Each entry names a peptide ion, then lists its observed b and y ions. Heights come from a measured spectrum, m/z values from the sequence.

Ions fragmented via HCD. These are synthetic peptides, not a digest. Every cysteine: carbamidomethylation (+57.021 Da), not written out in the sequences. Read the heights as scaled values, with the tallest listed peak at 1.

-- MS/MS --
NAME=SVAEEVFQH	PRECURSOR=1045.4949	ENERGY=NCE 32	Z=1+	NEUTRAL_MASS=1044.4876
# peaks
mz=156.0768 int=1.000 <y1+>
mz=284.1353 int=0.300 <y2+>
mz=387.1874 int=0.260 <b4+>
mz=431.2037 int=0.720 <y3+>
mz=516.2300 int=0.690 <b5+>
mz=530.2722 int=0.320 <y4+>
mz=615.2985 int=0.190 <b6+>

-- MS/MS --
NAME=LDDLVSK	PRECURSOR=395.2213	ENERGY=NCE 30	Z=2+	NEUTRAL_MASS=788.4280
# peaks
mz=147.1128 int=0.270 <y1+>
mz=229.1183 int=0.340 <b2+>
mz=234.1448 int=0.910 <y2+>
mz=333.2133 int=0.300 <y3+>
mz=344.1452 int=0.740 <b3+>
mz=446.2973 int=0.230 <y4+>
mz=561.3243 int=0.480 <y5+>
mz=676.3512 int=1.000 <y6+>

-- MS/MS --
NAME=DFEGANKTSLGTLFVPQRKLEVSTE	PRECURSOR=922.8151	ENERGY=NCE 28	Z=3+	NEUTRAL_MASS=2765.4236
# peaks
mz=249.1081 int=0.400 <y2+>
mz=263.1026 int=0.400 <b2+>
mz=593.8250 int=0.600 <y10++>
mz=611.2910 int=0.400 <b12++>
mz=667.8329 int=0.200 <b13++>
mz=741.3672 int=0.200 <b14++>
mz=1003.0519 int=0.200 <y18++>
mz=1186.6426 int=1.000 <y10+>

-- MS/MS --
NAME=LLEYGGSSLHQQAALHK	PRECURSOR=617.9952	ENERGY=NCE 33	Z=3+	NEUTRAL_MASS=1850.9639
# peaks
mz=147.1128 int=0.140 <y1+>
mz=227.1754 int=0.930 <b2+>
mz=284.1717 int=0.490 <y2+>
mz=356.2180 int=0.240 <b3+>
mz=397.2558 int=0.120 <y3+>
mz=466.7567 int=0.160 <y8++>
mz=468.2929 int=0.110 <y4+>
mz=523.2987 int=0.100 <y9++>
mz=539.3300 int=0.150 <y5+>
mz=566.8147 int=0.140 <y10++>
mz=610.3307 int=0.100 <y11++>
mz=638.8415 int=0.220 <y12++>
mz=667.3522 int=1.000 <y13++>
mz=748.8839 int=0.740 <y14++>
mz=795.4471 int=0.250 <y7+>
mz=813.4052 int=0.730 <y15++>
mz=869.9472 int=0.170 <y16++>
mz=932.5061 int=0.350 <y8+>
mz=1045.5901 int=0.030 <y9+>
mz=1132.6222 int=0.050 <y10+>
mz=1333.6971 int=0.050 <y13+>